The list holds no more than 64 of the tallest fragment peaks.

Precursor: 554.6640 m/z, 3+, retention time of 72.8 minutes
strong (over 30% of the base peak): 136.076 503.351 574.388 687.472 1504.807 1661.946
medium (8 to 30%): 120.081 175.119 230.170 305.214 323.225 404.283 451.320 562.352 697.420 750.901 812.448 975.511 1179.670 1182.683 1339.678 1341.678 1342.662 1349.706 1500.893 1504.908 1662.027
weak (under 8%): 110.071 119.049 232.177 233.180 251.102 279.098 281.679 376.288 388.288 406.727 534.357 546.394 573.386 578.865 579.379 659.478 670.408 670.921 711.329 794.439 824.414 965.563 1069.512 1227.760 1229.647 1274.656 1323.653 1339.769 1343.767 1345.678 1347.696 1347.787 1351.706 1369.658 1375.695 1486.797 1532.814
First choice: (tmtpro)-VVAIYDYT(-h2o)K(tmtpro) (90%)
Mods: a TMTpro tag on the N-terminus, dehydration on T8 and a TMTpro tag on K9
Theoretical neutral mass: 1660.9685 Da
Precursor mass error: +1.0 ppm
Share of listed intensity explained: 52%
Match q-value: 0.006
Fragment annotation: {"y1": 451.320, "y2": 534.357, "y3": 697.420, "y4": 812.448, "y4++": 406.727, "y5": 975.511, "b1": 404.283, "b2": 503.351, "b3": 574.388, "b4": 687.472, "b6": 965.563, "y4-H2O": 794.439, "a1": 376.288, "a3": 546.394, "a4": 659.478, "int(YD-CO)": 251.102, "int(YD)": 279.098, "imm(Y)": 136.076, "tag ion": 305.214}

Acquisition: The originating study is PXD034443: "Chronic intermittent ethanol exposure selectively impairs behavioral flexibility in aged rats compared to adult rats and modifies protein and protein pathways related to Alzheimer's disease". Biological source: Rattus norvegicus. Digestion was done with trypsin. The instrument was Q Exactive HF.